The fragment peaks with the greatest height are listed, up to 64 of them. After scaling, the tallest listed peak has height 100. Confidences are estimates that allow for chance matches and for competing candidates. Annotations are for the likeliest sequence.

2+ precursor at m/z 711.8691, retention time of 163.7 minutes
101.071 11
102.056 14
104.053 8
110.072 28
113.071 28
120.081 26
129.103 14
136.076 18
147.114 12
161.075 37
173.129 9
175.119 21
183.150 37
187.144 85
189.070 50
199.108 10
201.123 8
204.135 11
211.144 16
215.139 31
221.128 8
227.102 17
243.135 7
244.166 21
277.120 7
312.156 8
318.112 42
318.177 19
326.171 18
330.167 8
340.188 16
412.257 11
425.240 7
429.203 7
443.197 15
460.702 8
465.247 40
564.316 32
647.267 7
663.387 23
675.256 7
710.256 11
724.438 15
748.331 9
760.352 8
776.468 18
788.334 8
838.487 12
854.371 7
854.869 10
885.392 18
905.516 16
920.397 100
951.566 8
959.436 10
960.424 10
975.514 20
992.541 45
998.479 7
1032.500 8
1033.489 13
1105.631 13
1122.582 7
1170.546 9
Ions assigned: b2 (189.070), y9 (992.541), b3 (318.112), y4 (465.247), a2 (161.075), y5 (564.316), F immonium (120.081), y6 (663.387), y9-NH3 (975.514), y3 (318.177), y7 (776.468), y8 (905.516), E immonium (102.056), y1-H2O (129.103), y10 (1105.631), y1 (147.114), y2 (204.135), internal ELS (330.167), internal ELS-H2O (312.156), M immonium (104.053), b7 (760.352), b6 (647.267)
Likeliest peptide: GMELSELVVFNGK, probability 0.99
Theoretical neutral mass: 1421.7225 Da
Mass error: +0.8 ppm
Intensity explained: 40%
Bonds covered: 11 of 12
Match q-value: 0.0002
Stretches of unproven order: G1-M2

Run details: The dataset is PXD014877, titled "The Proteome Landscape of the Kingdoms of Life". Conditions of this sample: organism: Gallus gallus; fraction: high-pH fraction 7. The sample was digested using trypsin. Precursors were fragmented using HCD; instrument: Q Exactive.